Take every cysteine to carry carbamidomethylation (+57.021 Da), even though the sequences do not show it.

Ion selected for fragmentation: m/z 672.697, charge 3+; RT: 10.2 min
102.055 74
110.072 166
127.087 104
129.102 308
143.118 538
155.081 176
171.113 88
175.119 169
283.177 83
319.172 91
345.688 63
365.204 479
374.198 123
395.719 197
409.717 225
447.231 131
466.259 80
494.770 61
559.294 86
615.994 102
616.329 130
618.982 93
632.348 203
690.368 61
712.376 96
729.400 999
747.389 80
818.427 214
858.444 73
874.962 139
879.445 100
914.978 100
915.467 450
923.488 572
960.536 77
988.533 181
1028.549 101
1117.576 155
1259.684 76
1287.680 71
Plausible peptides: {"GLPGPRGPQGALGEPGKQGSR": "almost certain, 99%"}
PTMs: none; Formula: C85H142N30O27; Calculated mass: 2015.0661 Da; Explained intensity: 73%; Bond coverage: 10 of 20
Explained peaks: 102.055 [immonium E], 127.087 [internal-PG-CO], 143.118 [a2], 155.081 [internal-PG], 171.113 [b2], 175.119 [y1], 283.177 [internal-PGK], 319.172 [y3], 365.204 [y7++], 447.231 [y4], 494.770 [b11++], 615.994 [y19+++], 616.329 [y19+++ M+1], 632.348 [y6], 712.376 [y7-NH3], 729.400 [y7], 858.444 [y8], 874.962 [y18++], 914.978 [y19-NH3++], 915.467 [y9], 923.488 [y19++], 960.536 [a11], 988.533 [b11], 1028.549 [y10], 1259.684 [a14], 1287.680 [b14]

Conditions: Sample from Homo sapiens. Conditions of this sample: strain: normal human dermal fibroblasts (primary); material: cell culture supernatant (secreted proteins); treatment: untreated control; method: label-free DDA, Q Exactive. The protease used was trypsin. Fragmentation | HCD.